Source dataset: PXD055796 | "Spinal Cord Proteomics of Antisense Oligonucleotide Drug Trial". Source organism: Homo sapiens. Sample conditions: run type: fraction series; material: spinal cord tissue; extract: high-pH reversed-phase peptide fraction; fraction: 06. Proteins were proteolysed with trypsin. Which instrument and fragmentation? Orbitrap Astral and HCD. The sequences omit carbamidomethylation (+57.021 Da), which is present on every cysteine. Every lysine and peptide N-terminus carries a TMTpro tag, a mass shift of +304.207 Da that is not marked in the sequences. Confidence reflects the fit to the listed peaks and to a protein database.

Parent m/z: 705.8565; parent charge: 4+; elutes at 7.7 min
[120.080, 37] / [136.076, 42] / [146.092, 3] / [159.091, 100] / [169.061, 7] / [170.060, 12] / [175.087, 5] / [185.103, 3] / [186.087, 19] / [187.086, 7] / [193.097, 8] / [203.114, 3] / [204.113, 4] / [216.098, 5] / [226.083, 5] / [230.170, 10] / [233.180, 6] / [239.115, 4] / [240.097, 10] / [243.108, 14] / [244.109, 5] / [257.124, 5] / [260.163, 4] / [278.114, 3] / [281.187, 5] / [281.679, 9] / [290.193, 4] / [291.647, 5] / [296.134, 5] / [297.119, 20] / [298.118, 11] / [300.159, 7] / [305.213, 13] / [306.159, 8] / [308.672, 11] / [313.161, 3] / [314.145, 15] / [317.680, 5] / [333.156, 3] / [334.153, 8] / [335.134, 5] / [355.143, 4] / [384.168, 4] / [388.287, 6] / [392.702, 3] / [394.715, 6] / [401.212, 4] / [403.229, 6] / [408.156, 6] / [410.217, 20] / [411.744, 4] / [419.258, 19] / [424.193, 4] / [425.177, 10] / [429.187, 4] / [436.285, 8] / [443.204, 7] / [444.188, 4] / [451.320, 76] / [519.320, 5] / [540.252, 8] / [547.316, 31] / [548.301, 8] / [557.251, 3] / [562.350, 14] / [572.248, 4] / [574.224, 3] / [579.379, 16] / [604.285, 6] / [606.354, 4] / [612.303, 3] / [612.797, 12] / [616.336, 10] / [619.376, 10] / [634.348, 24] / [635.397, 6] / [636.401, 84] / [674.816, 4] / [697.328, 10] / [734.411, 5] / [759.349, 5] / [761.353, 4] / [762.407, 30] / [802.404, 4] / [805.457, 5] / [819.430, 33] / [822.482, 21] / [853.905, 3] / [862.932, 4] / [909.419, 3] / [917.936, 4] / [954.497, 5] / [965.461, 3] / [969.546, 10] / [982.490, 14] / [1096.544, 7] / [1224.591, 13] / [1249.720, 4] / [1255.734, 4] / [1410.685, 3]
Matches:
#1 NQSQGYNQWQQGQFWGQK	99%
Modifications: only the fixed ones; Elemental formula: C114[13C]14H184N32[15N]4O36; Monoisotopic mass: 2819.4025 Da; Bond coverage: 14 of 17; From protein: Heterogeneous nuclear ribonucleoprotein U (HNRNPU, Q00839); Protein positions: 797-814; Taxon: Homo sapiens; Residues the ladder does not order: Q10-Q13
Matched peaks:
mz,ion
120.080,Imm-F
136.076,Imm-Y
159.091,Imm-W
186.087,int QG
216.098,int QS
243.108,int NQ
244.109,int WG
257.124,int QQ
278.114,int YN
281.679,y2-17^2
290.193,y2^2
305.213,cleaved tag
306.159,int FW-28
314.145,int QQG
333.156,int GQF
334.153,int FW
335.134,int GYN
403.229,y4-17^2
411.744,y4^2
419.258,b1
429.187,int NQW
443.204,int QWQ
451.320,y1
519.320,a2
547.316,b2
557.251,int NQWQ
562.350,y2-17
579.379,y2
606.354,a3
616.336,b3-18
619.376,y3-17
634.348,b3
636.401,y3
734.411,a4
762.407,b4
802.404,b5-17
805.457,y4-17
819.430,b5
822.482,y4
954.497,a6
965.461,b6-17
969.546,y5
982.490,b6
1096.544,b7
1224.591,b8
1410.685,b9